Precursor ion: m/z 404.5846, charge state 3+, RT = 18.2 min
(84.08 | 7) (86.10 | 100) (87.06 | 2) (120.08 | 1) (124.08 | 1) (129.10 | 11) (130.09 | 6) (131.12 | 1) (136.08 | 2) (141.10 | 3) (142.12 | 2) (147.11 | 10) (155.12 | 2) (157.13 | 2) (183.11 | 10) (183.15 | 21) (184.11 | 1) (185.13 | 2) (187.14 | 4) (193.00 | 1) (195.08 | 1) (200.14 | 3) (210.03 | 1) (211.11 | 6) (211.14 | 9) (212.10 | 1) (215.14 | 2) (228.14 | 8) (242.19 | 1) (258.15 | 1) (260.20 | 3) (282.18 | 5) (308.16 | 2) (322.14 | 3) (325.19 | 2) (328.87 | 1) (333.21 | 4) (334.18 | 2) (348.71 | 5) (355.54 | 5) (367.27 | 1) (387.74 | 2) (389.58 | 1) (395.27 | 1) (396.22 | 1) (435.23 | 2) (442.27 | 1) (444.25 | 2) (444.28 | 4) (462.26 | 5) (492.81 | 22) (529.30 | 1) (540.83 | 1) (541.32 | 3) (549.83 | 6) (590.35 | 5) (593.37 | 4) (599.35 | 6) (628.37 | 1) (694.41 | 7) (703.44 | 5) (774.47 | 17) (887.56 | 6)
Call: INPLALKESVK (almost certain)
PTMs: none
Calculated monoisotopic mass: 1210.7285 Da
Explained intensity: 80%
Source protein: Apolipoprotein B-100 (APOB, P04114)
Location: 2819-2829
Taxon: Homo sapiens
Neutral mass: 1210.732 Da
Residues whose order the peaks leave open: S9-V10
Interpreted peaks:
86.10 → immonium L/I
492.81 → y9++
183.15 → internal PL-CO
774.47 → y7
129.10 → y1-H2O
147.11 → y1
211.14 → internal PL
228.14 → b2
84.08 → immonium K-NH3
887.56 → y8
130.09 → y1-NH3
549.83 → y10++
211.11 → b2-NH3
282.18 → internal PLA
590.35 → y5
462.26 → y4
703.44 → y6
444.28 → y8++
333.21 → y3
200.14 → a2
541.32 → y10-NH3++
325.19 → b3
308.16 → b3-NH3
157.13 → internal LA-CO
444.25 → y4-H2O
387.74 → y7++
87.06 → immonium N
185.13 → internal LA
212.10 → internal NP
184.11 → internal NP-CO
242.19 → internal LK
395.27 → internal PLAL
328.87 → y9+++
258.15 → internal KE
540.83 → y10-H2O++
396.22 → internal NPLA
442.27 → internal ALKE

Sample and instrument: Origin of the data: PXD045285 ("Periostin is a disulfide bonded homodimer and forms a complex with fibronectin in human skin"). The sample is from Homo sapiens. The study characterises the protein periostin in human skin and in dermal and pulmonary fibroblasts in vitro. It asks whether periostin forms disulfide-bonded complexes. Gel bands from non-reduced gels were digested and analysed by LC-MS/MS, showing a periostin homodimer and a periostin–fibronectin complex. Proteins separated by SDS-PAGE (silver-stained, non-reduced complexes); gel bands excised and digested in-gel with trypsin; LC-MS/MS on Orbitrap Eclipse to identify proteins and disulfide-linked peptides. The sample: material: skin; fraction: upper gel band. Enzyme: trypsin. How were the spectra acquired? On Orbitrap Eclipse, using HCD.